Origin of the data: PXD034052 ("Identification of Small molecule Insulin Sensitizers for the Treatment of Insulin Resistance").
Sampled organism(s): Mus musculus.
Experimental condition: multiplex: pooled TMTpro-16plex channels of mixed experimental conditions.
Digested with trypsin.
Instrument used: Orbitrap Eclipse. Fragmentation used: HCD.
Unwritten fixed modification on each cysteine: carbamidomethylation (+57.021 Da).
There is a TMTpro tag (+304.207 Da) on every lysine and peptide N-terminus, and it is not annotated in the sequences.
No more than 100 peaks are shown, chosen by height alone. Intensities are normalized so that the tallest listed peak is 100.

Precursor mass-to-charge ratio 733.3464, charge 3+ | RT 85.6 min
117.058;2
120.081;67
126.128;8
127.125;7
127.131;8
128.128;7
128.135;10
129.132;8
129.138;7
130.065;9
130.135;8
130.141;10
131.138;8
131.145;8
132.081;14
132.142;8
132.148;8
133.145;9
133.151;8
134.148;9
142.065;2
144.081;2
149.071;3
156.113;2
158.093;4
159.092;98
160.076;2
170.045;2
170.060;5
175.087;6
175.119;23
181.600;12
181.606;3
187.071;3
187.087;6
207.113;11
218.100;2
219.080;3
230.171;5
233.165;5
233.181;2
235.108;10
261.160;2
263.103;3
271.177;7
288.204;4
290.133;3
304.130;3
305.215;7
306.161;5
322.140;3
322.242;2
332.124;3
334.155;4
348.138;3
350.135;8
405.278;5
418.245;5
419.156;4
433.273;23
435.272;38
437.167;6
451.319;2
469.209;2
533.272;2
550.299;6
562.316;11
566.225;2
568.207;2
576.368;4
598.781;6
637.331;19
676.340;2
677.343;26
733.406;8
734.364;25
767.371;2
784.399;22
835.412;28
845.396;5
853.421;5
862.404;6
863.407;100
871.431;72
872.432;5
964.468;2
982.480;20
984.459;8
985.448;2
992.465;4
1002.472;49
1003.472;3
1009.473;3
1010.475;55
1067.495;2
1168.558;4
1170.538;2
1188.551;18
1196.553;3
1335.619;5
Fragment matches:
  175.119 y1
  288.204 y2
  435.272 y3
  550.299 y4
  637.331 y5
  784.399 y6
  871.431 y7
  1002.472 y8
  1188.551 y9
  1335.619 y10
  433.273 b1
  562.316 b2
  677.343 b3
  863.407 b5
  1010.475 b6
  1196.553 b7
  158.093 y1-NH3
  271.177 y2-NH3
  418.245 y3-NH3
  533.272 y4-NH3
  767.371 y6-NH3
  853.421 y7-H2O
  984.459 y8-H2O
  985.448 y8-NH3
  1170.538 y9-H2O
  845.396 b5-H2O
  992.465 b6-H2O
  405.278 a1
  835.412 a5
  982.480 a6
  1168.558 a7
  187.071 internal GE
  207.113 internal SF-CO
  219.080 internal MS
  233.165 internal FL-CO
  235.108 internal SF
  261.160 internal FL
  263.103 internal DF
  304.130 internal SFS-H2O
  306.161 internal FW-CO
  322.140 internal SFS
  332.124 internal FSD-H2O
  334.155 internal FW
  350.135 internal FSD
  437.167 internal SFSD
  120.081 F immonium
  159.092 W immonium
  305.215 intact tag
  126.128 reporter
  127.125 reporter
  127.131 reporter
  128.128 reporter
  128.135 reporter
  129.132 reporter
  129.138 reporter
  130.135 reporter
  130.141 reporter
  131.138 reporter
  131.145 reporter
  132.142 reporter
  132.148 reporter
  133.145 reporter
  133.151 reporter
  134.148 reporter
  872.432 y7+i
  1003.472 y8+i
Proposed peptide: QEDGEFWMSFSDFLR
Estimated confidence: 0.99
Modified residues: only the fixed ones
Formula: C94[13C]7H141N21[15N]2O30S
Calculated mass: 2197.0111 Da
Precursor mass error: +2.9 ppm
Backbone bonds with an ion: 13 of 14
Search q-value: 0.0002
Measured neutral mass: 2197.017 Da